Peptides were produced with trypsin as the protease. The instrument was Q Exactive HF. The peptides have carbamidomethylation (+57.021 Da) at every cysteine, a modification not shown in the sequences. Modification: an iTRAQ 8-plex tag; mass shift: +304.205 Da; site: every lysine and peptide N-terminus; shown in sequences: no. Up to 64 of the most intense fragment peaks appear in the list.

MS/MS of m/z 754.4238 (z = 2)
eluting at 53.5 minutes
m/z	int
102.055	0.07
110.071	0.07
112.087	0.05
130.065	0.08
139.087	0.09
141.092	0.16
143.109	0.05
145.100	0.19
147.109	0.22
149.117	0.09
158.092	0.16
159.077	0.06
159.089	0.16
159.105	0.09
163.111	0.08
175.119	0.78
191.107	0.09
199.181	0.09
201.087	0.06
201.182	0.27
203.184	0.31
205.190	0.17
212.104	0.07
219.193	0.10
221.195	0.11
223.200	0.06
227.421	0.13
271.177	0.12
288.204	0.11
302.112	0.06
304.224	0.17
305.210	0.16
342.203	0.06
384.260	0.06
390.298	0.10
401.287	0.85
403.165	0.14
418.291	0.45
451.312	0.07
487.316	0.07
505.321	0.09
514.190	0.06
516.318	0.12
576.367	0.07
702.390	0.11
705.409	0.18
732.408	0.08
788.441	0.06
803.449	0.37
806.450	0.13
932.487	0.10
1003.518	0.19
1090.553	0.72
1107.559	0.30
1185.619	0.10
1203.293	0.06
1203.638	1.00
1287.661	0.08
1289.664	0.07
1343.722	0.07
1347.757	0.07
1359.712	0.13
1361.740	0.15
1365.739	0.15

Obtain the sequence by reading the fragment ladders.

The precursor at m/z 754.4238 with charge 2+ has a neutral mass of 1506.833 Da.

We read the y series from the C-terminus, starting from water plus a proton (19.018):
y1 175.119: +156.101 = R
y2 288.204: +113.085 = L/I
y3 401.287: +113.083 = L/I
y4 516.318: +115.031 = D
y5 702.390: +186.072 = W
y6 803.449: +101.059 = T
y7 932.487: +129.038 = E
y8 1003.518: +71.031 = A
y9 1090.553: +87.035 = S
From the final y ion to the whole peptide (MH+): 417.29 = L/I with the terminal +304.21

b series, read from the N-terminus, beginning at a proton (1.007):
b1 418.291: +417.284 = L/I with the terminal +304.21
b2 505.321: +87.030 = S
b3 576.367: +71.046 = A
b4 705.409: +129.042 = E
b5 806.450: +101.041 = T
b7 1107.559: +301.109 = a gap that may be D + W (this step gives no order)
From the last b ion up to MH+ less water: 382.27 = a gap, left open

LSAETWDLLR is the matched peptide, and its calculated mass is 1506.835 Da. Caveat: nothing in these steps tells L from I.

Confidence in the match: firm, 99%
Peak labels: 175.119 y1; 288.204 y2; 401.287 y3; 516.318 y4; 702.390 y5; 803.449 y6; 932.487 y7; 1003.518 y8; 1090.553 y9; 418.291 b1; 505.321 b2; 576.367 b3; 705.409 b4; 806.450 b5; 1107.559 b7; 158.092 y1-NH3; 271.177 y2-NH3; 384.260 y3-NH3; 487.316 b2-H2O; 788.441 b5-H2O; 390.298 a1; 159.077 SA internal; 201.087 AE internal; 302.112 WD internal; 342.203 DLL internal; 102.055 E immonium; 112.087 R-NH3 immonium; 159.089 W immonium